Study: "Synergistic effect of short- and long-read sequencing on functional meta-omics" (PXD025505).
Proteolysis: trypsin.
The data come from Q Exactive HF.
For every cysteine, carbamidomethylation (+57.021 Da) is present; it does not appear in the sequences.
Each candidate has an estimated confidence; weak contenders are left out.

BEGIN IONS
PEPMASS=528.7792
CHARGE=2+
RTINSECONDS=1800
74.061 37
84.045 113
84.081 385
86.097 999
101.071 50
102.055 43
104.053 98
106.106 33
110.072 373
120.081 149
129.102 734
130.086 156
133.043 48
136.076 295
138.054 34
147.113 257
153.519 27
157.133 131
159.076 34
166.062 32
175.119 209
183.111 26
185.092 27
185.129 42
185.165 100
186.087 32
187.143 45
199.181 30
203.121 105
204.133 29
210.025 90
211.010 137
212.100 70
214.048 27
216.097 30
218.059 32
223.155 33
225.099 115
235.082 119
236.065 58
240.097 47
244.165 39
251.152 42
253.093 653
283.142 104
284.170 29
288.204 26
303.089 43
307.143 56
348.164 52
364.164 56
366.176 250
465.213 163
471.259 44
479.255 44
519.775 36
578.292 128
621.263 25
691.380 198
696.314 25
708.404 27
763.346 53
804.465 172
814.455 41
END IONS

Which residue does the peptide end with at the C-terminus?
It is lysine (K).

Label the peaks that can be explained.
y1+ 147.113, y2+ 307.143, y3+ 364.164, y4+ 465.213, y5+ 578.292, y6+ 691.380, y7+ 804.465, y8++ 471.259, b2+ 253.093, b3+ 366.176, b4+ 479.255, y1-H2O+ 129.102, y1-NH3+ 130.086, b2-H2O+ 235.082, b3-H2O+ 348.164, a2+ 225.099, p-H2O++ 519.775, internal TG 159.076, internal GC 218.059, internal HL-CO 223.155, internal HL 251.152, immonium T 74.061, immonium K-NH3 84.081, immonium L/I 86.097, immonium H 110.072, immonium C(cam) 133.043

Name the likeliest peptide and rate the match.
DHLLLTGCK
ID confidence: 99%
Other possibilities: none close

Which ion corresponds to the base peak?
What appears at m/z 86.097 is immonium L/I, namely the immonium ion of leucine or isoleucine.